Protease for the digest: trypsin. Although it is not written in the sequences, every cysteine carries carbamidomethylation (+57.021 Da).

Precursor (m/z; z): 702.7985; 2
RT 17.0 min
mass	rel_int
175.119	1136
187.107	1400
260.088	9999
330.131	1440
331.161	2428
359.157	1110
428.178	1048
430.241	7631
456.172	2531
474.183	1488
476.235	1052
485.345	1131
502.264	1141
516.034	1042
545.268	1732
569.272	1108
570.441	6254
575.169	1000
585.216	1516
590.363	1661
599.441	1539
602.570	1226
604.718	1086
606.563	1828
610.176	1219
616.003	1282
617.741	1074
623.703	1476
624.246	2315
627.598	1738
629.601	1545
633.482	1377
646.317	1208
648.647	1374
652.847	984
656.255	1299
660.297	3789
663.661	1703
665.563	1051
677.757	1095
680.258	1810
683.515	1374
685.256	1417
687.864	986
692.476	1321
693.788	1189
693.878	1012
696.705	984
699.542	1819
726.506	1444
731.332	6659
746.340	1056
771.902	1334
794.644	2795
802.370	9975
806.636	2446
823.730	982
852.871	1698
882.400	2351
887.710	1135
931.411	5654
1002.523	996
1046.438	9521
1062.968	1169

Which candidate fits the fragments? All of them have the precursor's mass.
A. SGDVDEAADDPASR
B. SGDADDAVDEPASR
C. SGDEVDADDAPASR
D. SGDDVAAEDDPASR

Candidate A. Count of matched b and y ions: 11 for A, 3 for B, 5 for C and 7 for D.

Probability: 0.99
Explained peaks: y1 (175.12), b3 (260.09), int. DVD (330.13), a4 (331.16), b4 (359.16), y4 (430.24), b5-H2O (456.17), b5 (474.18), y5 (545.27), b6-H2O (585.22), b7-H2O (656.26), y6 (660.30), parent-H2O++ (693.79), y7 (731.33), y8 (802.37), y9 (931.41), y10 (1046.44)